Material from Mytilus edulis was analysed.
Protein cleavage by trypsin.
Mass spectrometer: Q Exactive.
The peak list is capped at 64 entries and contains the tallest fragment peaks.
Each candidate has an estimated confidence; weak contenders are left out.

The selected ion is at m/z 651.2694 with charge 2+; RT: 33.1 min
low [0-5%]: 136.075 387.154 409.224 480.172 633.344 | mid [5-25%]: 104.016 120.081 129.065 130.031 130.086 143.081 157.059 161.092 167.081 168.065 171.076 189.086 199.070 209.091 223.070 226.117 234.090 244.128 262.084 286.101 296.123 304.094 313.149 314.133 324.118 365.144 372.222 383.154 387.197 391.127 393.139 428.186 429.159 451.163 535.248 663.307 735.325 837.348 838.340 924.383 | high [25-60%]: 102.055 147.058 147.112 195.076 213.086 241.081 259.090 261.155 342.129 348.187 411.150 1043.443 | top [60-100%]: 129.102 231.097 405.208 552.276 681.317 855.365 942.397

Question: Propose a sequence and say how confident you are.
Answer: EETSC[Propionamide]EFGSNK - very likely, 90%

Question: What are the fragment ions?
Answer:
mz,ion
102.06,a1
120.08,immonium F
129.10,y1-H2O
130.09,y1-NH3
147.11,y1
161.09,internal TS-CO
171.08,internal TS-H2O
189.09,internal TS
231.10,a2
234.09,internal SC[Propionamide]-CO
241.08,b2-H2O
244.13,y2-NH3
259.09,b2
261.16,y2
262.08,internal SC[Propionamide]
304.09,internal C[Propionamide]E
342.13,b3-H2O
348.19,y3
387.20,y4-H2O
391.13,internal SC[Propionamide]E
405.21,y4
428.19,y7++
429.16,b4-H2O
451.16,internal C[Propionamide]EF
535.25,y5-NH3
552.28,y5
663.31,y6-H2O
681.32,y6
837.35,y7-H2O
838.34,y7-NH3
855.37,y7
924.38,y8-H2O
942.40,y8
1043.44,y9